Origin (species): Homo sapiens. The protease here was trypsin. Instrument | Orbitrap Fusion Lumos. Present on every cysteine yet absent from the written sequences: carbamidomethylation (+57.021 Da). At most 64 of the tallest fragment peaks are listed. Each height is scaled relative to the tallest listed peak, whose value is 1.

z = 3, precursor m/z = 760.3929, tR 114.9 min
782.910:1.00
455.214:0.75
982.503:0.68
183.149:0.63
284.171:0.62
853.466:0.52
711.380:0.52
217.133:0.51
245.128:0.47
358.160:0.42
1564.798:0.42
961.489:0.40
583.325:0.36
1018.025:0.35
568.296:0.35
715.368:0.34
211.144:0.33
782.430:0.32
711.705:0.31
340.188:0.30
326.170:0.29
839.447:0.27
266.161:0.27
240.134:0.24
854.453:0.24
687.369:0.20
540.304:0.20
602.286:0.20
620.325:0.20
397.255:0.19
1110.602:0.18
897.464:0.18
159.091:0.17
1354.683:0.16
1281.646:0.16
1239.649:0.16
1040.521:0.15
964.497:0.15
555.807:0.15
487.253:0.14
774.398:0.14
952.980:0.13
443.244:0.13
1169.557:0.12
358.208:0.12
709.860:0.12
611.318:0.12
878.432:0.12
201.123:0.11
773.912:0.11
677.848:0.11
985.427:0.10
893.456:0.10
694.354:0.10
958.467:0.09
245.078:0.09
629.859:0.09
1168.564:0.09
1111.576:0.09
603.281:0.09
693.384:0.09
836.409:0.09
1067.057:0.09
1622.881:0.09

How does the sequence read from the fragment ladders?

The precursor appears at m/z 760.3929 with charge 3+; its neutral mass is 2278.157 Da.

y ladder from the C-terminus, baseline water + proton = 19.018:
y2 284.171: +265.153 = possibly H + K
y3 397.255: +113.084 = L/I
y4 583.325: +186.070 = W
y5 711.380: +128.055 = Q
y6 782.430: +71.050 = A
y7 853.466: +71.036 = A
y8 982.503: +129.037 = E
y9 1110.602: +128.099 = K
y10 1239.649: +129.047 = E
y11 1354.683: +115.034 = D
Last y ion to whole peptide (MH+): 924.48 = a gap that this step does not resolve

From the N-terminus, the b series, with one proton (1.007) as its origin:
b2 245.128: +244.121 = possibly F + P, or L/I + M
b3 358.208: +113.080 = L/I
b4 487.253: +129.045 = E
b5 602.286: +115.033 = D
b6 715.368: +113.082 = L/I
b(n) 1040.521: +325.153 = a gap that this step does not resolve
b(n) 1169.557: +129.036 = E

The complement of y 1354.683 lies 210.12 from b 715.368: possibly L/I + P

From these steps alone: [gap 244.121]LEDL[gap 210.12]DEKEAAQWL[gap 265.153]. Leu and Ile weigh the same, so both are written L.

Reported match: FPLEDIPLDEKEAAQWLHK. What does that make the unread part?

244.121: FP, 244.121 by calculation
210.12: PL, 210.137 by calculation
265.153: HK, 265.154 by calculation
The whole peptide comes to 2278.163 Da, against 2278.157 measured.

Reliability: 99%
Ion assignments: W immonium at 159.091 | internal PL-CO at 183.149 | internal PL at 211.144 | a2+ at 217.133 | internal ED at 245.078 | b2+ at 245.128 | y2-H2O+ at 266.161 | y2+ at 284.171 | internal DIP at 326.170 | internal PLE at 340.188 | internal LED at 358.160 | b3+ at 358.208 | y3+ at 397.255 | internal PLED at 455.214 | b4+ at 487.253 | y9++ at 555.807 | internal PLEDI at 568.296 | y4+ at 583.325 | b5+ at 602.286 | y10-H2O++ at 611.318 | y10++ at 620.325 | y11++ at 677.848 | a6+ at 687.369 | y5-NH3+ at 694.354 | y5+ at 711.380 | b6+ at 715.368 | y13-H2O++ at 773.912 | y13-NH3++ at 774.398 | y6+ at 782.430 | y13++ at 782.910 | y14++ at 839.447 | y7+ at 853.466 | y16-NH3++ at 952.980 | y16++ at 961.489 | y8-H2O+ at 964.497 | y8+ at 982.503 | y17++ at 1018.025 | b9+ at 1040.521 | b18++ at 1067.057 | y9+ at 1110.602 | b10+ at 1169.557 | y10+ at 1239.649 | y11+ at 1354.683 | y13+ at 1564.798